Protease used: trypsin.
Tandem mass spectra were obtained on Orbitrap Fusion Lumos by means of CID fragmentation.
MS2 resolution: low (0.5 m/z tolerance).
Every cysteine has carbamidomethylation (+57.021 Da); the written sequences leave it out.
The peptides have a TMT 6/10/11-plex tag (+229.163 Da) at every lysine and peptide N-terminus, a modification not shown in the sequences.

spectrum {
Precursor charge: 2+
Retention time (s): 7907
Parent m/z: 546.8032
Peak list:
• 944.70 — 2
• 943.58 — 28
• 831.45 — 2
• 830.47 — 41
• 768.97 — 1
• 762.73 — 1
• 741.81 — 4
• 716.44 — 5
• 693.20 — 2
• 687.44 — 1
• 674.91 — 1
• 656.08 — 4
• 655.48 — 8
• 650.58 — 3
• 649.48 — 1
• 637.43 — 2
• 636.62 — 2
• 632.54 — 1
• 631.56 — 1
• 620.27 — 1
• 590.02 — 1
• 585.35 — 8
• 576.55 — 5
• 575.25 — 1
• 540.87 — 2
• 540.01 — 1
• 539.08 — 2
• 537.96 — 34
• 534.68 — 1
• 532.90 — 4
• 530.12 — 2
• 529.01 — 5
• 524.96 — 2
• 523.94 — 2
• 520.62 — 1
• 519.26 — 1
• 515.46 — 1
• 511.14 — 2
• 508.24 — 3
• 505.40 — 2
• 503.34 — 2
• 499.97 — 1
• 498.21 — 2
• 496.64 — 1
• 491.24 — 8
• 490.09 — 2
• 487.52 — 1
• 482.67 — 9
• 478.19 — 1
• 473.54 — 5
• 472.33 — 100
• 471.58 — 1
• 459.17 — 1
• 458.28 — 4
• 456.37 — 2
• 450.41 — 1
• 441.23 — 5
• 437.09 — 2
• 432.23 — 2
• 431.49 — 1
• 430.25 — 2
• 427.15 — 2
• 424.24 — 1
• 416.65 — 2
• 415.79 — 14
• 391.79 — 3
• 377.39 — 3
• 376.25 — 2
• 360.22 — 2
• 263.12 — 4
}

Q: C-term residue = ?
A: Methionine, symbol M.

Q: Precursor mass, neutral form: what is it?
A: Neutral mass = 2 × (m/z − 1.00728) = 1091.592 Da.

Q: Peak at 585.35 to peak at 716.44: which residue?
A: gap=131.09; residue=methionine (M); residue mass=131.04

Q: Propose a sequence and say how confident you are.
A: LLEMNLM [very strong]

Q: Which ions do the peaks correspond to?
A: 263.12: y2; 491.24: y4-NH3; 508.24: y4; 537.96: precursor-H2O^2; 585.35: b3; 716.44: b4; 830.47: b5; 831.45: b5 iso1; 943.58: b6; 944.70: b6 iso1